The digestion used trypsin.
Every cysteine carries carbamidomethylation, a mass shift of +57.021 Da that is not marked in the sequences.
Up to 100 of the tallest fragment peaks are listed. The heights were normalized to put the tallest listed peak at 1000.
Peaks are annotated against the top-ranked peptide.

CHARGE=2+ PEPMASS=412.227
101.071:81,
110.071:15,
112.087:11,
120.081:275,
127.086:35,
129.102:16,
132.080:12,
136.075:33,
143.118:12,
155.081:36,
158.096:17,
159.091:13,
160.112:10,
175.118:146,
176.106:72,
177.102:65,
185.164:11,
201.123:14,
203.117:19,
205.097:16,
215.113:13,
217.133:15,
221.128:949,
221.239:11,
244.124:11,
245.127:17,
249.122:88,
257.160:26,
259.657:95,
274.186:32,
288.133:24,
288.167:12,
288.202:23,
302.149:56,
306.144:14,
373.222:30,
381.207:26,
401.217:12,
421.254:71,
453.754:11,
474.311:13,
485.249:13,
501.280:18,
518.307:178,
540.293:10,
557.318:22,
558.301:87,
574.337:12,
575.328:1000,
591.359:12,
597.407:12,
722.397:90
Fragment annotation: 112.087 -> imm(R-NH3) | 120.081 -> imm(F) | 127.086 -> int(GP-CO) | 155.081 -> int(GP) | 175.118 -> y1 | 177.102 -> int(FG-CO) | 205.097 -> int(FG) | 217.133 -> int(PF-CO) | 221.128 -> a2 | 245.127 -> int(PF) | 249.122 -> b2 | 257.160 -> y2-NH3 | 259.657 -> y4++ | 274.186 -> y2 | 288.133 -> b3-H2O | 288.167 -> y5++ | 302.149 -> int(FGP) | 306.144 -> b3 | 401.217 -> int(GPFV) | 421.254 -> y3 | 501.280 -> y4-NH3 | 518.307 -> y4 | 558.301 -> y5-NH3 | 575.328 -> y5 | 722.397 -> y6
Sequence: TFGPFVR
Confidence in the match: 0.99
Not ruled out: none
Modifications: none | Explained intensity: 86% | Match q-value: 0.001 | Observed mass: 822.439 Da | Residues the ladder does not order: none